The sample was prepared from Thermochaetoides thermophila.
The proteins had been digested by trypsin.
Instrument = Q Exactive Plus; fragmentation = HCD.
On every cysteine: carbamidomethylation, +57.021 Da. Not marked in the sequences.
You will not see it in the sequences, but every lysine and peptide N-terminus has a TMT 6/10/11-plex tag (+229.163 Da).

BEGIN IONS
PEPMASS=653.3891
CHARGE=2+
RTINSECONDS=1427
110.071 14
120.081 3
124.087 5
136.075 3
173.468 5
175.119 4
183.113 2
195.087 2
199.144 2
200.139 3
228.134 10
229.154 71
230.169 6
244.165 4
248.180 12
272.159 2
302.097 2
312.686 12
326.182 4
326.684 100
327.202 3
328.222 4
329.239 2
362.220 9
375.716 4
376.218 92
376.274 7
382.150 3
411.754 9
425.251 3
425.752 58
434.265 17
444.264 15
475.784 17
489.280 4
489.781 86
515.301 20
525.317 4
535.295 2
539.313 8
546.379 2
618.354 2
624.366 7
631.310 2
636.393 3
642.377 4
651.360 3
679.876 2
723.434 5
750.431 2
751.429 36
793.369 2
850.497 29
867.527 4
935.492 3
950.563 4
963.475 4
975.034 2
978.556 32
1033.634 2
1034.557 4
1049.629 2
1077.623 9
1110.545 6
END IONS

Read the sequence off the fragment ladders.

Converting the precursor at m/z 653.3891 (2+) to neutral mass gives 1304.764 Da.

In the b series, reading runs from the N-terminus and begins at a proton (1.007):
b1 329.239: +328.232 = V with the terminal +229.16
b2 444.264: +115.025 = D
b3 515.301: +71.037 = A
b5 751.429: +236.128 = a gap, perhaps H + V
b6 850.497: +99.068 = V
b7 978.556: +128.059 = Q
b8 1077.623: +99.067 = V
What is left from the last b ion to MH+ less water: 210.14 = a gap, perhaps L/I + P

What the steps support is VDA<gap 236.128>VQV<gap 210.14>; they leave the rest open.

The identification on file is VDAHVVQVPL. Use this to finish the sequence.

HV weighs 236.127, for the gap of 236.128.
PL weighs 210.137, for the gap of 210.14.
Peptide mass: 1304.766 Da (calculated).

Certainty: secure
Ion assignments:
* 376.22 = b(5)++
* 489.78 = b(7)++
* 229.15 = y(2)
* 425.75 = b(6)++
* 751.43 = b(5)
* 978.56 = b(7)
* 850.50 = b(6)
* 515.30 = b(3)
* 444.26 = b(2)
* 110.07 = H immonium
* 228.13 = internal-VQ
* 1077.62 = b(8)
* 539.31 = b(8)++
* 230.17 = cleaved tag
* 723.43 = a(5)
* 328.22 = y(3)
* 950.56 = a(7)
* 200.14 = internal-VQ-CO
* 327.20 = internal-VVQ
* 1049.63 = a(8)
* 199.14 = internal-VV
* 329.24 = b(1)